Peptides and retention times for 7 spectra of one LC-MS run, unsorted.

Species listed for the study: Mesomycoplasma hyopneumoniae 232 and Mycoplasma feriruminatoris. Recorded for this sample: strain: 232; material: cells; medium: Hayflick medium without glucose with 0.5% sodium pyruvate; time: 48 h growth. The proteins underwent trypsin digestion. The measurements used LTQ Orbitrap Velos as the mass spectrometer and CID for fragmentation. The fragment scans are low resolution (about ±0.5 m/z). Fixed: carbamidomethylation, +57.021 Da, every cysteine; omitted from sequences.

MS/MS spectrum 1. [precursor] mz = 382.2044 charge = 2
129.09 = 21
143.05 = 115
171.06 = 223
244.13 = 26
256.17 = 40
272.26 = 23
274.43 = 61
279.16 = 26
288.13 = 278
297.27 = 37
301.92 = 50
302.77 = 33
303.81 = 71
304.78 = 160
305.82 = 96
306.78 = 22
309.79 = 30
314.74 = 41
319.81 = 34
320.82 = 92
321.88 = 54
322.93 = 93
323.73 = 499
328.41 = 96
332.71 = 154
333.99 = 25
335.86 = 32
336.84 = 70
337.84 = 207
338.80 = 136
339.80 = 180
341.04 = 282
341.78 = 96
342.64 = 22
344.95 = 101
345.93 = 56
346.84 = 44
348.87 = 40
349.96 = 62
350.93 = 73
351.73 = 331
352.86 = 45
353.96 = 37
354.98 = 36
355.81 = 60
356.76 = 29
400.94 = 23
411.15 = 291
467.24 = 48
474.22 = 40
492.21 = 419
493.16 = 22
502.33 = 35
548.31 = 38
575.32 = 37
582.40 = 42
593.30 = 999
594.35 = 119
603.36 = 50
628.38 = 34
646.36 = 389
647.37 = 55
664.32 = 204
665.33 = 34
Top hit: VATM[+15.9949]TPK [0.98]
Fragment matches:
129.09 = 21 <y1-H2O>
143.05 = 115 <a2>
171.06 = 223 <b2>
244.13 = 26 <?>
256.17 = 40 <?>
272.26 = 23 <b3>
274.43 = 61 <?>
279.16 = 26 <?>
288.13 = 278 <y5-H2O++>
297.27 = 37 <?>
301.92 = 50 <?>
302.77 = 33 <?>
303.81 = 71 <?>
304.78 = 160 <?>
305.82 = 96 <?>
306.78 = 22 <?>
309.79 = 30 <?>
314.74 = 41 <?>
319.81 = 34 <?>
320.82 = 92 <?>
321.88 = 54 <?>
322.93 = 93 <?>
323.73 = 499 <y6-H2O++>
328.41 = 96 <?>
332.71 = 154 <y6++>
333.99 = 25 <?>
335.86 = 32 <?>
336.84 = 70 <?>
337.84 = 207 <?>
338.80 = 136 <?>
339.80 = 180 <?>
341.04 = 282 <?>
341.78 = 96 <?>
342.64 = 22 <?>
344.95 = 101 <?>
345.93 = 56 <?>
346.84 = 44 <?>
348.87 = 40 <?>
349.96 = 62 <?>
350.93 = 73 <?>
351.73 = 331 <?>
352.86 = 45 <?>
353.96 = 37 <?>
354.98 = 36 <?>
355.81 = 60 <?>
356.76 = 29 <?>
400.94 = 23 <?>
411.15 = 291 <?>
467.24 = 48 <?>
474.22 = 40 <y4-H2O>
492.21 = 419 <y4>
493.16 = 22 <y4 isotope>
502.33 = 35 <?>
548.31 = 38 <?>
575.32 = 37 <y5-H2O>
582.40 = 42 <?>
593.30 = 999 <y5>
594.35 = 119 <y5 isotope>
603.36 = 50 <?>
628.38 = 34 <?>
646.36 = 389 <?>
647.37 = 55 <?>
664.32 = 204 <y6>
665.33 = 34 <y6 isotope>
Eluted at 11.2 min

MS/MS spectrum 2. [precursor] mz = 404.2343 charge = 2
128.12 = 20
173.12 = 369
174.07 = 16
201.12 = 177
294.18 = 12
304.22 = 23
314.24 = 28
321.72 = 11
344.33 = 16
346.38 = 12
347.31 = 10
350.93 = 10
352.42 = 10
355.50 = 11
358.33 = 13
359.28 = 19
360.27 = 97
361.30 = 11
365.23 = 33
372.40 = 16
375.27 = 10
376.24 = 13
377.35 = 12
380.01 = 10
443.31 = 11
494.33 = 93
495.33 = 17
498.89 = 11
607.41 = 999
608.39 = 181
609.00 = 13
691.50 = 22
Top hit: SILEAFK [0.99]
Fragment matches:
128.12 = 20 <?>
173.12 = 369 <a2>
174.07 = 16 <?>
201.12 = 177 <b2>
294.18 = 12 <?>
304.22 = 23 <y5++>
314.24 = 28 <b3>
321.72 = 11 <?>
344.33 = 16 <?>
346.38 = 12 <?>
347.31 = 10 <?>
350.93 = 10 <?>
352.42 = 10 <?>
355.50 = 11 <?>
358.33 = 13 <?>
359.28 = 19 <?>
360.27 = 97 <?>
361.30 = 11 <?>
365.23 = 33 <y3>
372.40 = 16 <?>
375.27 = 10 <?>
376.24 = 13 <?>
377.35 = 12 <?>
380.01 = 10 <?>
443.31 = 11 <?>
494.33 = 93 <y4>
495.33 = 17 <y4 isotope>
498.89 = 11 <?>
607.41 = 999 <y5>
608.39 = 181 <y5 isotope>
609.00 = 13 <?>
691.50 = 22 <?>
Eluted at 68.4 min

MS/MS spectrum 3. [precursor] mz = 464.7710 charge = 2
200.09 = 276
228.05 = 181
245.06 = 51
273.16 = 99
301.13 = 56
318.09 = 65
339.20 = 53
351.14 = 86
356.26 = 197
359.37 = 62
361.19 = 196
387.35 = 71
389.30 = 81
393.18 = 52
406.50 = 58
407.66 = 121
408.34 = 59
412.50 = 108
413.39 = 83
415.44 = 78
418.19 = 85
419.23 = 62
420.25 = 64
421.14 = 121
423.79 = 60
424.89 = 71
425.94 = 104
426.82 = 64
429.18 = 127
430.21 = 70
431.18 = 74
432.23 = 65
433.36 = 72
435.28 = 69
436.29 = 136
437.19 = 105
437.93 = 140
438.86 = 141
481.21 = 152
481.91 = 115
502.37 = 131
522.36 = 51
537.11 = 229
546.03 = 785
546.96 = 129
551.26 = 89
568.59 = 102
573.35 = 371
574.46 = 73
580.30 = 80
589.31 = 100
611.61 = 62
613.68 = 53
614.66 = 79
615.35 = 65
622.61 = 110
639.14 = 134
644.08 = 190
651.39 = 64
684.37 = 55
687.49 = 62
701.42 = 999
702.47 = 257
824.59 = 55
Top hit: NIQLVWR [0.90]
Fragment matches:
200.09 = 276 <a2>
228.05 = 181 <b2>
245.06 = 51 <?>
273.16 = 99 <?>
301.13 = 56 <?>
318.09 = 65 <?>
339.20 = 53 <b3-NH3>
351.14 = 86 <?>
356.26 = 197 <b3>
359.37 = 62 <?>
361.19 = 196 <y2>
387.35 = 71 <?>
389.30 = 81 <?>
393.18 = 52 <?>
406.50 = 58 <?>
407.66 = 121 <?>
408.34 = 59 <?>
412.50 = 108 <?>
413.39 = 83 <?>
415.44 = 78 <?>
418.19 = 85 <?>
419.23 = 62 <?>
420.25 = 64 <?>
421.14 = 121 <?>
423.79 = 60 <?>
424.89 = 71 <?>
425.94 = 104 <?>
426.82 = 64 <?>
429.18 = 127 <?>
430.21 = 70 <?>
431.18 = 74 <?>
432.23 = 65 <?>
433.36 = 72 <?>
435.28 = 69 <?>
436.29 = 136 <?>
437.19 = 105 <?>
437.93 = 140 <?>
438.86 = 141 <?>
481.21 = 152 <?>
481.91 = 115 <?>
502.37 = 131 <?>
522.36 = 51 <?>
537.11 = 229 <?>
546.03 = 785 <?>
546.96 = 129 <?>
551.26 = 89 <b5-NH3>
568.59 = 102 <?>
573.35 = 371 <y4>
574.46 = 73 <y4 isotope>
580.30 = 80 <?>
589.31 = 100 <?>
611.61 = 62 <?>
613.68 = 53 <?>
614.66 = 79 <?>
615.35 = 65 <?>
622.61 = 110 <?>
639.14 = 134 <?>
644.08 = 190 <?>
651.39 = 64 <?>
684.37 = 55 <y5-NH3>
687.49 = 62 <?>
701.42 = 999 <y5>
702.47 = 257 <y5 isotope>
824.59 = 55 <?>
Eluted at 72.5 min

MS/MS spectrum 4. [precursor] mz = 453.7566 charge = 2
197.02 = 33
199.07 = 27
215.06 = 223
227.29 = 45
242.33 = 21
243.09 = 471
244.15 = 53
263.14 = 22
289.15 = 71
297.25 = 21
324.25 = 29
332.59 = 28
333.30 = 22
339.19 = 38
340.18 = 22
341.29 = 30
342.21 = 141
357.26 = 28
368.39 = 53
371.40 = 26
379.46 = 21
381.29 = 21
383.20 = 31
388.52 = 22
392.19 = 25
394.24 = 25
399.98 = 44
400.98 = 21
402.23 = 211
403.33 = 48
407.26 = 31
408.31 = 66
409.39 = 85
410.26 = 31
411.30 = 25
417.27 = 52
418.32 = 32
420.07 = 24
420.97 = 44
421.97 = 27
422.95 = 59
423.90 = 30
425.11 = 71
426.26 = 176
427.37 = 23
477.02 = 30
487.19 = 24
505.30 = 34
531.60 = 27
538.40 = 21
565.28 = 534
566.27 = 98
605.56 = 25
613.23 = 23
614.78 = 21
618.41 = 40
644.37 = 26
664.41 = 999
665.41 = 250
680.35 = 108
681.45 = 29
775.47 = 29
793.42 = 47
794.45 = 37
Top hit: LEVYINR [0.98]
Fragment matches:
197.02 = 33 <?>
199.07 = 27 <?>
215.06 = 223 <a2>
227.29 = 45 <?>
242.33 = 21 <?>
243.09 = 471 <b2>
244.15 = 53 <?>
263.14 = 22 <?>
289.15 = 71 <y2>
297.25 = 21 <?>
324.25 = 29 <b3-H2O>
332.59 = 28 <?>
333.30 = 22 <?>
339.19 = 38 <?>
340.18 = 22 <?>
341.29 = 30 <?>
342.21 = 141 <b3>
357.26 = 28 <?>
368.39 = 53 <?>
371.40 = 26 <?>
379.46 = 21 <?>
381.29 = 21 <?>
383.20 = 31 <?>
388.52 = 22 <?>
392.19 = 25 <?>
394.24 = 25 <?>
399.98 = 44 <?>
400.98 = 21 <?>
402.23 = 211 <y3>
403.33 = 48 <y3 isotope>
407.26 = 31 <?>
408.31 = 66 <?>
409.39 = 85 <?>
410.26 = 31 <?>
411.30 = 25 <?>
417.27 = 52 <?>
418.32 = 32 <?>
420.07 = 24 <?>
420.97 = 44 <?>
421.97 = 27 <?>
422.95 = 59 <?>
423.90 = 30 <?>
425.11 = 71 <?>
426.26 = 176 <?>
427.37 = 23 <?>
477.02 = 30 <?>
487.19 = 24 <?>
505.30 = 34 <b4>
531.60 = 27 <?>
538.40 = 21 <?>
565.28 = 534 <y4>
566.27 = 98 <y4 isotope>
605.56 = 25 <?>
613.23 = 23 <?>
614.78 = 21 <?>
618.41 = 40 <b5>
644.37 = 26 <?>
664.41 = 999 <y5>
665.41 = 250 <y5 isotope>
680.35 = 108 <?>
681.45 = 29 <?>
775.47 = 29 <y6-H2O>
793.42 = 47 <y6>
794.45 = 37 <?>
Eluted at 50.5 min

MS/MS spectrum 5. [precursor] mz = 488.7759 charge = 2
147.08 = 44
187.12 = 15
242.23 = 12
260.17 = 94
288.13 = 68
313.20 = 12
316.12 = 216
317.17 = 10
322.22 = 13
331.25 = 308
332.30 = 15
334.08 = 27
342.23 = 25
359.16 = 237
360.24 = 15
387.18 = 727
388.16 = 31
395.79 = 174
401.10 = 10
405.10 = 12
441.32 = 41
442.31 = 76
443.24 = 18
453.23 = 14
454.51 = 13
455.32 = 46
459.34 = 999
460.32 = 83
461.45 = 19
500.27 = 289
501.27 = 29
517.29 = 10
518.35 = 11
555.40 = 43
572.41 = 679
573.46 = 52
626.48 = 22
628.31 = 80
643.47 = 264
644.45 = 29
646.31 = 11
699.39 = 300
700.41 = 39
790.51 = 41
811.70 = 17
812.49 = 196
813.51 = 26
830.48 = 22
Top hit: EGFALQALK [0.99]
Fragment matches:
147.08 = 44 <y1>
187.12 = 15 <?>
242.23 = 12 <?>
260.17 = 94 <y2>
288.13 = 68 <?>
313.20 = 12 <?>
316.12 = 216 <b3-H2O>
317.17 = 10 <?>
322.22 = 13 <?>
331.25 = 308 <y3>
332.30 = 15 <?>
334.08 = 27 <b3>
342.23 = 25 <?>
359.16 = 237 <?>
360.24 = 15 <?>
387.18 = 727 <b4-H2O>
388.16 = 31 <b4-H2O isotope>
395.79 = 174 <y7++>
401.10 = 10 <?>
405.10 = 12 <?>
441.32 = 41 <y4-H2O>
442.31 = 76 <y4-NH3>
443.24 = 18 <y4-NH3 isotope>
453.23 = 14 <?>
454.51 = 13 <?>
455.32 = 46 <?>
459.34 = 999 <y4>
460.32 = 83 <y4 isotope>
461.45 = 19 <?>
500.27 = 289 <b5-H2O>
501.27 = 29 <?>
517.29 = 10 <?>
518.35 = 11 <?>
555.40 = 43 <y5-NH3>
572.41 = 679 <y5>
573.46 = 52 <y5 isotope>
626.48 = 22 <y6-NH3>
628.31 = 80 <b6-H2O>
643.47 = 264 <y6>
644.45 = 29 <y6 isotope>
646.31 = 11 <b6>
699.39 = 300 <b7-H2O>
700.41 = 39 <?>
790.51 = 41 <y7>
811.70 = 17 <?>
812.49 = 196 <b8-H2O>
813.51 = 26 <?>
830.48 = 22 <?>
Eluted at 69.1 min

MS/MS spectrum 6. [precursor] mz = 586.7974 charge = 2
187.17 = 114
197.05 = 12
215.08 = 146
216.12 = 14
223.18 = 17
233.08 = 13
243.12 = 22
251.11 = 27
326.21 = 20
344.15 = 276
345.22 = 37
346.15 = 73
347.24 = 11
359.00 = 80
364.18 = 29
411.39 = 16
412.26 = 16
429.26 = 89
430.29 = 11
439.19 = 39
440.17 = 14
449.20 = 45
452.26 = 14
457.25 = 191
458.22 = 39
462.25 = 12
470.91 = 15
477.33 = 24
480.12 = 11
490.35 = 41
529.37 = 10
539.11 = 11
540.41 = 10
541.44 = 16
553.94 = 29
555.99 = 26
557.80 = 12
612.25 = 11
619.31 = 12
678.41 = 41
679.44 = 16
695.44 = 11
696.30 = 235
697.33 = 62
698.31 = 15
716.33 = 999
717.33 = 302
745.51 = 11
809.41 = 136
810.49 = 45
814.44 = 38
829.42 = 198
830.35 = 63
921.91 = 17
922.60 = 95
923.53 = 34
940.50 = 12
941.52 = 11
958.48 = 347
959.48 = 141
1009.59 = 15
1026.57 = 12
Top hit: TLEIPEMPDK [0.99]
Fragment matches:
187.17 = 114 <a2>
197.05 = 12 <?>
215.08 = 146 <b2>
216.12 = 14 <?>
223.18 = 17 <?>
233.08 = 13 <?>
243.12 = 22 <?>
251.11 = 27 <?>
326.21 = 20 <b3-H2O>
344.15 = 276 <b3>
345.22 = 37 <?>
346.15 = 73 <?>
347.24 = 11 <?>
359.00 = 80 <y6++ or y3>
364.18 = 29 <?>
411.39 = 16 <?>
412.26 = 16 <?>
429.26 = 89 <a4>
430.29 = 11 <?>
439.19 = 39 <b4-H2O>
440.17 = 14 <b4-H2O isotope>
449.20 = 45 <?>
452.26 = 14 <?>
457.25 = 191 <b4>
458.22 = 39 <b4 isotope>
462.25 = 12 <?>
470.91 = 15 <?>
477.33 = 24 <?>
480.12 = 11 <?>
490.35 = 41 <y4>
529.37 = 10 <?>
539.11 = 11 <?>
540.41 = 10 <?>
541.44 = 16 <?>
553.94 = 29 <?>
555.99 = 26 <?>
557.80 = 12 <?>
612.25 = 11 <?>
619.31 = 12 <?>
678.41 = 41 <?>
679.44 = 16 <?>
695.44 = 11 <?>
696.30 = 235 <?>
697.33 = 62 <?>
698.31 = 15 <?>
716.33 = 999 <y6>
717.33 = 302 <y6 isotope>
745.51 = 11 <?>
809.41 = 136 <?>
810.49 = 45 <?>
814.44 = 38 <b7>
829.42 = 198 <y7>
830.35 = 63 <y7 isotope>
921.91 = 17 <?>
922.60 = 95 <?>
923.53 = 34 <?>
940.50 = 12 <?>
941.52 = 11 <?>
958.48 = 347 <y8>
959.48 = 141 <y8 isotope>
1009.59 = 15 <?>
1026.57 = 12 <?>
Eluted at 68.4 min

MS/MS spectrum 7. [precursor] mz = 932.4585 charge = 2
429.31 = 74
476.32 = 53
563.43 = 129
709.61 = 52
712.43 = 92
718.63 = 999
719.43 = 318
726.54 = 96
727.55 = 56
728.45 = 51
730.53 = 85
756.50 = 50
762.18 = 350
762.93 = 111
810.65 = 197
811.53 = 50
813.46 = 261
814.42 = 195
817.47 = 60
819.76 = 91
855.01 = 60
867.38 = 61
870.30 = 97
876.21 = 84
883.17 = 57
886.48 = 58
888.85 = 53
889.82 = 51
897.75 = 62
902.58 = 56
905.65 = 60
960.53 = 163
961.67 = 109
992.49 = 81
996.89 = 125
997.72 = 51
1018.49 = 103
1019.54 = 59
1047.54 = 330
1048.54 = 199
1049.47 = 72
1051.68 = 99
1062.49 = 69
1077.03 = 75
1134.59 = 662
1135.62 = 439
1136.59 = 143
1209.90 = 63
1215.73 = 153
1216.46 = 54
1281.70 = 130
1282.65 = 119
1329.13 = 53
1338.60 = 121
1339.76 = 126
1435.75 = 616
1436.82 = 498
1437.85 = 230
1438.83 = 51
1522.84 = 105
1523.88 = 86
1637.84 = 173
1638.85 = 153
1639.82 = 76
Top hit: IIDSPGFSSFSYSEISK [0.99]
Fragment matches:
429.31 = 74 <b4>
476.32 = 53 <y4>
563.43 = 129 <y5>
709.61 = 52 <?>
712.43 = 92 <b7-H2O>
718.63 = 999 <y13++>
719.43 = 318 <?>
726.54 = 96 <y6>
727.55 = 56 <y6 isotope>
728.45 = 51 <?>
730.53 = 85 <b7>
756.50 = 50 <?>
762.18 = 350 <y14++>
762.93 = 111 <?>
810.65 = 197 <y15-H2O++>
811.53 = 50 <?>
813.46 = 261 <y7>
814.42 = 195 <?>
817.47 = 60 <b8>
819.76 = 91 <y15++>
855.01 = 60 <?>
867.38 = 61 <?>
870.30 = 97 <?>
876.21 = 84 <y16++>
883.17 = 57 <?>
886.48 = 58 <b9-H2O>
888.85 = 53 <?>
889.82 = 51 <?>
897.75 = 62 <?>
902.58 = 56 <?>
905.65 = 60 <?>
960.53 = 163 <y8>
961.67 = 109 <y8 isotope>
992.49 = 81 <?>
996.89 = 125 <?>
997.72 = 51 <?>
1018.49 = 103 <?>
1019.54 = 59 <?>
1047.54 = 330 <y9>
1048.54 = 199 <y9 isotope>
1049.47 = 72 <?>
1051.68 = 99 <b10>
1062.49 = 69 <?>
1077.03 = 75 <?>
1134.59 = 662 <y10>
1135.62 = 439 <y10 isotope>
1136.59 = 143 <?>
1209.90 = 63 <?>
1215.73 = 153 <?>
1216.46 = 54 <?>
1281.70 = 130 <y11>
1282.65 = 119 <y11 isotope>
1329.13 = 53 <?>
1338.60 = 121 <y12>
1339.76 = 126 <y12 isotope>
1435.75 = 616 <y13>
1436.82 = 498 <y13 isotope>
1437.85 = 230 <?>
1438.83 = 51 <?>
1522.84 = 105 <y14>
1523.88 = 86 <y14 isotope>
1637.84 = 173 <y15>
1638.85 = 153 <y15 isotope>
1639.82 = 76 <?>
Eluted at 81.5 min